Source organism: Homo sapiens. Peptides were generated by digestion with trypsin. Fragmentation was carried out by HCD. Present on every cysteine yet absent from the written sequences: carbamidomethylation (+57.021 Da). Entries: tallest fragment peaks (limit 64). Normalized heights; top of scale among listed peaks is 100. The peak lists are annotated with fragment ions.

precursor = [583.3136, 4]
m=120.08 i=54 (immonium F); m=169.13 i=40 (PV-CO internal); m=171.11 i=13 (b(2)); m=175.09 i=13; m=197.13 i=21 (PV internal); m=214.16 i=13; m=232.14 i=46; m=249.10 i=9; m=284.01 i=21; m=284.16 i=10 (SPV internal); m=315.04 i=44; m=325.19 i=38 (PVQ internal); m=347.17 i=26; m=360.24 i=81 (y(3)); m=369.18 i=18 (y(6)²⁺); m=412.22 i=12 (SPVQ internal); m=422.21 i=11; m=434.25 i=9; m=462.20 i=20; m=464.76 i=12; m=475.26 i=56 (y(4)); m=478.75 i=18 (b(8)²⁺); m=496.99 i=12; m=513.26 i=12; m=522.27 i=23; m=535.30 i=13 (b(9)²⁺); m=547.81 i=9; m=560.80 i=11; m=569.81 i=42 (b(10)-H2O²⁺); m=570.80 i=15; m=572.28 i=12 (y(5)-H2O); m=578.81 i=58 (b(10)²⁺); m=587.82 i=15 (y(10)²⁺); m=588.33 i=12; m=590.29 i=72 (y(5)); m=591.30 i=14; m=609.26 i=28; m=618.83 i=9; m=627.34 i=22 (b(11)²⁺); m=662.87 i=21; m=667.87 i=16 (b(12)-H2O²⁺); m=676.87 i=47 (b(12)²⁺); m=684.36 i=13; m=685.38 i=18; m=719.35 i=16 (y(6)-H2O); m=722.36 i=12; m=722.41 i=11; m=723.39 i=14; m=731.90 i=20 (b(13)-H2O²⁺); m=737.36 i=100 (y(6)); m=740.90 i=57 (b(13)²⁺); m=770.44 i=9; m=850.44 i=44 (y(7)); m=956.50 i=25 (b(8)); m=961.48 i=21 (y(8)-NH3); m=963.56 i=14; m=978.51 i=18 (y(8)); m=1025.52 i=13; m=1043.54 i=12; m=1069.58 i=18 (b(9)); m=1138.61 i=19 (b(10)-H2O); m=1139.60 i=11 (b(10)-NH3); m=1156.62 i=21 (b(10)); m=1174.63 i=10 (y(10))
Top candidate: LGTDYRLHLSPVQIFDDGRK
Probability correct: 99%
Modified residues: none; Molecular formula: C104H164N30O31; Precursor mass error: +3.2 ppm; Matched intensity: 67%; Backbone bonds with an ion: 11 of 19; Protein: T-cell surface protein tactile (CD96, P40200); Taxon: Homo sapiens